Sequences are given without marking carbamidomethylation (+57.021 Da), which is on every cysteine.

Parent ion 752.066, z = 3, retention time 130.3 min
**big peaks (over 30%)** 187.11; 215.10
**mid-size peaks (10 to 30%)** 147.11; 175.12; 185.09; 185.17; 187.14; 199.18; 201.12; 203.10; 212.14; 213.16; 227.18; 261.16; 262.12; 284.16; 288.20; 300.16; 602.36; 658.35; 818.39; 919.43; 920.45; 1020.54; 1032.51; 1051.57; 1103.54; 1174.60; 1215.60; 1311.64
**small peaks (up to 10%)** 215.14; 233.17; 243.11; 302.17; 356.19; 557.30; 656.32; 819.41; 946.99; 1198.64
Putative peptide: DVFNQLLIHAALTCTSSVHK (90%)
PTMs: only the fixed ones | Bond coverage: 11 of 19 | Precursor neutral mass: 2253.176 Da | Order not shown by the fragments: D1-V2, N4-I8, S16-H19
Interpreted peaks: {"y1": 147.11, "a2": 187.11, "internal LT-CO": 187.14, "internal LL-CO": 199.18, "b2": 215.10, "internal LT": 215.14, "internal LL": 227.18, "internal NQ": 243.11, "internal FN": 262.12, "internal NQL": 356.19, "y5": 557.30, "y12 2+": 656.32, "y6": 658.35, "y7": 818.39, "y8": 919.43, "y17 2+": 946.99, "y18 2+": 1020.54, "y9": 1032.51, "y10": 1103.54, "y11": 1174.60, "y12": 1311.64}

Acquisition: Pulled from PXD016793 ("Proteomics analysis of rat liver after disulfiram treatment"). Origin (species): Rattus norvegicus. The study asks how long-term dietary disulfiram changes the liver proteome in relation to its anti-obesity effects. Male Sprague-Dawley rats were fed standard diet alone or supplemented with a low or high dose of disulfiram for 12 weeks (8 per group). Livers were analysed by label-free proteomics. Sample details: strain: Sprague-Dawley; material: liver; treatment: disulfiram; dose: 100 mg/kg body weight; medium: standard diet; time: 12 weeks. Peptides were produced with trypsin as the protease. Data were collected with HCD fragmentation on Q Exactive.